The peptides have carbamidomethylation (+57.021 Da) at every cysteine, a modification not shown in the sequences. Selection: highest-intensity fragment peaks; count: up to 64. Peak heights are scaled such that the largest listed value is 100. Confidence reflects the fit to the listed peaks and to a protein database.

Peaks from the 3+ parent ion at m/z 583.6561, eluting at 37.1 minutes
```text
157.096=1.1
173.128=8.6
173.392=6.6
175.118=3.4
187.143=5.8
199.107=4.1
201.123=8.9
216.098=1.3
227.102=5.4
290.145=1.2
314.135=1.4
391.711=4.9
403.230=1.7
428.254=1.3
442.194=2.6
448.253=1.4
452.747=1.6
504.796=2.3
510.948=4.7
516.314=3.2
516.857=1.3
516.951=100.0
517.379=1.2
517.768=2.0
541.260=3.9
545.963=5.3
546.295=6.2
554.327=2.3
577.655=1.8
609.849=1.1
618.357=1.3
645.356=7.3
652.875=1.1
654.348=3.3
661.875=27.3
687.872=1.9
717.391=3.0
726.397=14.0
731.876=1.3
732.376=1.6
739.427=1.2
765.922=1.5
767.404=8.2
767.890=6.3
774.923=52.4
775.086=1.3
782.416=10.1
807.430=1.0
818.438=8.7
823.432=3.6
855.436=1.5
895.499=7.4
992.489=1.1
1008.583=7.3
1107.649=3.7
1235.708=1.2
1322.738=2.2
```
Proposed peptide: LSPESQVLLHELIDR, near certain
Cleavages seen: 14 of 14 | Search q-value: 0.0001 | Order not fixed by the main ion series: none
Ion assignments: a2 = 173.128, y1 = 175.118, internal PE-CO = 199.107, b2 = 201.123, internal SQ = 216.098, internal PE = 227.102, y2 = 290.145, internal SPE = 314.135, y6++ = 391.711, y3 = 403.230, internal SQVL = 428.254, internal PESQ = 442.194, y7++ = 448.253, y8++ = 504.796, y4 = 516.314, y13+++ = 516.951, internal PESQV = 541.260, y14+++ = 545.963, y14+++ M+1 = 546.295, y9++ = 554.327, precursor-H2O+++ = 577.655, y10-NH3++ = 609.849, y10++ = 618.357, y5 = 645.356, y11-H2O++ = 652.875, internal PESQVL = 654.348, y11++ = 661.875, y12-H2O++ = 717.391, y12++ = 726.397, y13-H2O++ = 765.922, y13++ = 774.923, y6 = 782.416, y14++ = 818.438, y7 = 895.499, y8 = 1008.583, y9 = 1107.649, y10 = 1235.708, y11 = 1322.738

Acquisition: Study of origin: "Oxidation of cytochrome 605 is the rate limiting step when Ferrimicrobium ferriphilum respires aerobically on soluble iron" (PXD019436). The origin of the sample is Ferrimicrobium acidiphilum DSM 19497. Sample conditions: run type: fraction series; strain: DSM 19497; material: cells; fraction: basic reverse phase fraction 11. Protease for the digest: trypsin. MS/MS on Orbitrap Fusion, fragmentation by HCD.